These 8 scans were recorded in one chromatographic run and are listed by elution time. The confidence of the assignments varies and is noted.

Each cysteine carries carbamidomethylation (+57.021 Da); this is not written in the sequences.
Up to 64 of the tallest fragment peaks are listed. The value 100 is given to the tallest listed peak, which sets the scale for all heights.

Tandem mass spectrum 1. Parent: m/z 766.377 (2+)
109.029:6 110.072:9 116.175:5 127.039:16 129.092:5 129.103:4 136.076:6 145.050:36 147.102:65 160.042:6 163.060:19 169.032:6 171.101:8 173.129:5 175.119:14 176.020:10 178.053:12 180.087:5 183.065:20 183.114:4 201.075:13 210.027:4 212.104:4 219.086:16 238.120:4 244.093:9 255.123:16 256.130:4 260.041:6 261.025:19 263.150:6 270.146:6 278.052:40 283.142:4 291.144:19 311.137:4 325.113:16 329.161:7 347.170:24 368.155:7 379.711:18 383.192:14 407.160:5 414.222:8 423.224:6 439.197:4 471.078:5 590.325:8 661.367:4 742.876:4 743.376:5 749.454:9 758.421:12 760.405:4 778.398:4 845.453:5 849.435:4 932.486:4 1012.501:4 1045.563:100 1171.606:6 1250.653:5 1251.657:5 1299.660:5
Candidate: unidentified
Neutral mass: 1530.739 Da

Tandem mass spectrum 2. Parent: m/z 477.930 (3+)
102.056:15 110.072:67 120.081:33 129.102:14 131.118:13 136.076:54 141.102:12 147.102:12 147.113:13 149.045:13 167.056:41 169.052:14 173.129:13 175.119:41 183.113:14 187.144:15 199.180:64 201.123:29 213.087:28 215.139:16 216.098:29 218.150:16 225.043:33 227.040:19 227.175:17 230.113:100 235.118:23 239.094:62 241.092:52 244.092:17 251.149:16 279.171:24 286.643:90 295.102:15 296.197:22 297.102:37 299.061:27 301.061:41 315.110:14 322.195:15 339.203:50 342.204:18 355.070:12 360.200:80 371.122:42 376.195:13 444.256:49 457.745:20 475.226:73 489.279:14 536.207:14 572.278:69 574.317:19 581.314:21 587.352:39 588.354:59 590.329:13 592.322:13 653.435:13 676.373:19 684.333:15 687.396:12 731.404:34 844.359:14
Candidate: LPHLNTLAPN[Deamidated]GGAR
Posterior probability: 0.75
Next best: other (prob. 0.25)
Neutral mass: 1430.768 Da
Labelled peaks: 110.072 is immonium H; 175.119 is y1; 286.643 is y6^2; 360.200 is y4; 475.226 is y5; 572.278 is y6; 676.373 is b6

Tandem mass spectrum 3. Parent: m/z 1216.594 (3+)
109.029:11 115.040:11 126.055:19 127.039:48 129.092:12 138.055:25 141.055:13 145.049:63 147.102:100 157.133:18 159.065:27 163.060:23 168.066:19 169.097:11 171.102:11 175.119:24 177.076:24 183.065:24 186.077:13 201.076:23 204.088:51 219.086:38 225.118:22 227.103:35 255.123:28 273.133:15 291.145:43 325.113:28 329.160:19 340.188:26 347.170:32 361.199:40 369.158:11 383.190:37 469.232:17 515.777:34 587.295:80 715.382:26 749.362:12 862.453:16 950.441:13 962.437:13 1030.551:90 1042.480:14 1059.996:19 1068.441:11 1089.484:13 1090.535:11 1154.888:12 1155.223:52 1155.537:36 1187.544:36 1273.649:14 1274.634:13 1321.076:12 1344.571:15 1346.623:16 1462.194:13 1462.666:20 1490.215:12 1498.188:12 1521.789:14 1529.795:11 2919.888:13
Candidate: LAPELEAGGAVHQPSAPVGSSSSGGGGGSDPAFKPEWR picked at isotope +1
Posterior probability: 0.90
Chemical formula: C158H240N46O54; Neutral mass: 3646.760 Da (M+1 peak)
Labelled peaks: 157.133 is a2; 175.119 is y1; 340.188 is internal PEL; 361.199 is y2; 469.232 is internal PELE; 515.777 is y8^2; 587.295 is y4; 715.382 is y5; 862.453 is y6; 1030.551 is y8; 1059.996 is y22^2; 1154.888 is y36^3; 1155.223 is y36^3 M+1; 1187.544 is y25^2; 1273.649 is b13; 1346.623 is y12; 1462.194 is y31^2

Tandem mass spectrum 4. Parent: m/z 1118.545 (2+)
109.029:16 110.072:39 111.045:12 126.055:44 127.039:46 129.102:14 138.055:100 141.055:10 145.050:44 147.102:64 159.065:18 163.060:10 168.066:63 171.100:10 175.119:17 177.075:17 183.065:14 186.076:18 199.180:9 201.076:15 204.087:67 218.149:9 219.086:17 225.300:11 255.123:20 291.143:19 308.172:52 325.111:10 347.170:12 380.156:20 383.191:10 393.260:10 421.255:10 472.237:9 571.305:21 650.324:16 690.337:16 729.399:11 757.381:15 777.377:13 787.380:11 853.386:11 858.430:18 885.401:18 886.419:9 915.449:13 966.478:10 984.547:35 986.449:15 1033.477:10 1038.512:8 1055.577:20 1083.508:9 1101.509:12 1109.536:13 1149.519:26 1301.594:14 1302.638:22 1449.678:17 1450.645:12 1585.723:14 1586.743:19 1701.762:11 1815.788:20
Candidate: LGHINDHFTYALYQ[Deamidated]NICR
Posterior probability: 0.45
Next best: LGHINDHFTYALYQN[Deamidated]ICR (prob. 0.30); LGHINDHFTYALYQNICR picked at isotope +1 (prob. 0.10)
Taxon: Chlamydomonas reinhardtii; Neutral mass: 2235.075 Da
Labelled peaks (first sequence): 110.072 is immonium H; 175.119 is y1; 308.172 is b3; 393.260 is a4; 421.255 is b4; 650.324 is b6; 787.380 is b7; 886.419 is b15-NH3^2; 1033.477 is y16^2; 1038.512 is y8; 1109.536 is precursor-H2O^2; 1449.678 is y11; 1586.743 is y12; 1701.762 is y13; 1815.788 is y14

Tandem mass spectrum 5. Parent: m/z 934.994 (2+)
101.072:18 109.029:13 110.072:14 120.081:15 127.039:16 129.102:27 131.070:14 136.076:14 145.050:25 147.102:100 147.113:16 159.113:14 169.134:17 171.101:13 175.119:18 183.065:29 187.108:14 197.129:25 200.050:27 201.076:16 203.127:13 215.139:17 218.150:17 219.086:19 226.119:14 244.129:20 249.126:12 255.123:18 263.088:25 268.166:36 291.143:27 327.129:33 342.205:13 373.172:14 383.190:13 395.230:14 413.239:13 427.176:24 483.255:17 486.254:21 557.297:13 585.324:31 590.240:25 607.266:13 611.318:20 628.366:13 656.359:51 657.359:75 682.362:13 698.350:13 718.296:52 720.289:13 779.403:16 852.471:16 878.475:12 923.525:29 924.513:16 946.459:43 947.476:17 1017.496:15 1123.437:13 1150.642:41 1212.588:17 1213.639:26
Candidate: DKELVAPVAPVGTQQSVM
Posterior probability: 0.85
Next best: other (prob. 0.15)
Chemical formula: C81H137N21O27S; Taxon: Chlamydomonas reinhardtii; Neutral mass: 1867.973 Da; Peptide ends: one end was not made by the enzyme
Labelled peaks: 101.072 is immonium Q; 226.119 is b2-H2O; 244.129 is b2; 249.126 is y2; 268.166 is internal VAP; 373.172 is b3; 413.239 is internal ELVA; 483.255 is internal PVGTQ; 486.254 is b4; 585.324 is b5; 628.366 is a6; 656.359 is b6; 852.471 is b8; 923.525 is b9; 946.459 is y9; 1017.496 is y10; 1213.639 is y12

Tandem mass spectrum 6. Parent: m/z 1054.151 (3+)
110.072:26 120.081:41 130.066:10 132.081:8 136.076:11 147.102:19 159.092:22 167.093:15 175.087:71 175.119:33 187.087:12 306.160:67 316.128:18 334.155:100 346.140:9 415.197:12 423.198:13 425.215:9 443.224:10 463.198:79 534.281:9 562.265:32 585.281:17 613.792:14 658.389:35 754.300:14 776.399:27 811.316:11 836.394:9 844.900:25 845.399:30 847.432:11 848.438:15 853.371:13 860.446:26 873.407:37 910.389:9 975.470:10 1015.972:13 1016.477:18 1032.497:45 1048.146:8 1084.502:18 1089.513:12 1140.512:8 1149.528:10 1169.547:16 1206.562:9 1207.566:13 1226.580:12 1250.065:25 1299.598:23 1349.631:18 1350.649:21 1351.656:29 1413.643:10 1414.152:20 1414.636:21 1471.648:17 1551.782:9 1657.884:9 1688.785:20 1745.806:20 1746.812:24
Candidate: SEGWTADVAEHYNM[Oxidation]IDMYQADTVALRR picked at isotope +2
Posterior probability: 0.55
Next best: SEGWTADVAEHYNMIDM[Oxidation]YQADTVALRR picked at isotope +2 (prob. 0.05); other (prob. 0.40)
Neutral mass: 3159.431 Da (M+2 peak)
Labelled peaks (first sequence): 110.072 is immonium H; 136.076 is immonium Y; 159.092 is immonium W; 175.119 is y1; 776.399 is y13^2; 1206.562 is y20^2; 1299.598 is y22^2; 1414.636 is b25^2; 1551.782 is y13

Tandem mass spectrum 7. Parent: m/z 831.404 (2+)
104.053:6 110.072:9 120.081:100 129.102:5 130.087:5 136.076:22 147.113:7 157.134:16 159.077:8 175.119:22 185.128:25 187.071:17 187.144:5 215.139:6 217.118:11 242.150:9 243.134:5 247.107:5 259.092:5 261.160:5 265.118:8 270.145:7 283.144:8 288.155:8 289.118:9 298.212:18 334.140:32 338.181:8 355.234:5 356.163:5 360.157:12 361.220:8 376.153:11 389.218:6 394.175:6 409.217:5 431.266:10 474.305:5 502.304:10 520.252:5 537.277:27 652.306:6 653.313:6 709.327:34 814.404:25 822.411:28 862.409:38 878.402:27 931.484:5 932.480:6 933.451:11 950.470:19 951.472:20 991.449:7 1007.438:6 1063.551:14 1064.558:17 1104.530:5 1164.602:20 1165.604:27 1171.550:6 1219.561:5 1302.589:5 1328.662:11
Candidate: DAFYTLQLGDQAYR picked at isotope +1
Posterior probability: 0.99
Chemical formula: C75H109N19O24; Taxon: Chlamydomonas reinhardtii; Neutral mass: 1660.793 Da (M+1 peak)
Labelled peaks: 120.081 is immonium F; 136.076 is immonium Y; 159.077 is a2; 175.119 is y1; 187.071 is b2; 187.144 is internal TL-CO; 215.139 is internal TL; 242.150 is internal LQ; 247.107 is internal YT-H2O; 265.118 is internal YT; 334.140 is b3; 338.181 is y2; 355.234 is internal LQL; 409.217 is y3; 520.252 is y4-NH3; 537.277 is y4; 652.306 is y5; 653.313 is y5 M+1; 709.327 is y6; 822.411 is y7; 933.451 is y8-NH3; 950.470 is y8; 951.472 is y8 M+1; 1063.551 is y9; 1064.558 is y9 M+1; 1164.602 is y10; 1165.604 is y10 M+1

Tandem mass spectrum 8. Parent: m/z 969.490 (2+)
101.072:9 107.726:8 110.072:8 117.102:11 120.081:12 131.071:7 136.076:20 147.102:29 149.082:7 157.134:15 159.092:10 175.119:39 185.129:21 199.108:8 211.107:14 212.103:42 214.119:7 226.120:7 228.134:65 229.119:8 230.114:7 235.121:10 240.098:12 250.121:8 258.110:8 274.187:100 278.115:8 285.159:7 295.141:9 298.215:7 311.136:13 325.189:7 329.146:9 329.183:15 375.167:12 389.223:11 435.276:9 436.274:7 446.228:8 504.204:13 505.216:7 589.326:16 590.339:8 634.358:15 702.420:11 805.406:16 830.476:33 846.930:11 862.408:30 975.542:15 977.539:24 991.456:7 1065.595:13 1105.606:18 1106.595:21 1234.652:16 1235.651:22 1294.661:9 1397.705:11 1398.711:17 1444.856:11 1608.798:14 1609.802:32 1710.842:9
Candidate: VQTPN[Deamidated]YEQFGALTVDVR
Posterior probability: 0.90
Next best: VQTPNYEQ[Deamidated]FGALTVDVR (prob. 0.05)
Chemical formula: C86H132N22O29; Neutral mass: 1936.965 Da
Labelled peaks (first sequence): 101.072 is immonium Q; 120.081 is immonium F; 136.076 is immonium Y; 157.134 is internal AL-CO; 175.119 is y1; 185.129 is internal AL; 199.108 is internal TP; 211.107 is b2-NH3; 212.103 is internal QT-H2O; 228.134 is b2; 230.114 is internal QT; 240.098 is internal EQ-H2O; 258.110 is internal EQ; 274.187 is y2; 329.183 is b3; 389.223 is internal FGAL; 589.326 is y5; 702.420 is y6; 805.406 is y14^2; 830.476 is y8; 846.930 is y15-H2O^2; 977.539 is y9; 1105.606 is y10; 1234.652 is y11; 1235.651 is y11 M+1; 1397.705 is y12; 1398.711 is y12 M+1; 1609.802 is y14; 1710.842 is y15

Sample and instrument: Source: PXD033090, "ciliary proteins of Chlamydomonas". Organism of origin: Chlamydomonas reinhardtii. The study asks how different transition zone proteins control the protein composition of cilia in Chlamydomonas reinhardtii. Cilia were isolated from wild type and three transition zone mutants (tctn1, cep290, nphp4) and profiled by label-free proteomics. Sample conditions: strain: 21gr (CC-1690, mt+); genotype: wild type; material: cilia. The proteins were cleaved with trypsin. Instrument used: Q Exactive HF. Fragmentation used: HCD.